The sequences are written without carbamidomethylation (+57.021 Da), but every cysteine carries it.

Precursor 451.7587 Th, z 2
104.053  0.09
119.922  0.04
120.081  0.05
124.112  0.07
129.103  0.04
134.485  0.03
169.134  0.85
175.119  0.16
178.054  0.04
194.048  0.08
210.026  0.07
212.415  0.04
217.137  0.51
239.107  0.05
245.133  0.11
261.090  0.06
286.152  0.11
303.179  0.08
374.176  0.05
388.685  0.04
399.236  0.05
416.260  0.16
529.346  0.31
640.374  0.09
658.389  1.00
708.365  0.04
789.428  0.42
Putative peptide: LMELLQR, probability 99%
Modifications: none; Elemental formula: C39H71N11O11S; Calculated monoisotopic mass: 901.5055 Da; Precursor error: -3.0 ppm; Matched intensity: 69%; Bonds covered: 6 of 6; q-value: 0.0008
Annotated peaks: 175.119 (y1) | 303.179 (y2) | 416.260 (y3) | 529.346 (y4) | 658.389 (y5) | 789.428 (y6) | 245.133 (b2) | 374.176 (b3) | 286.152 (y2-NH3) | 399.236 (y3-NH3) | 640.374 (y5-H2O) | 217.137 (a2) | 261.090 (int(ME)) | 104.053 (Imm-M)

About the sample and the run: The peptides come from proteins digested with trypsin. The instrument was Q Exactive, and the fragmentation method was HCD.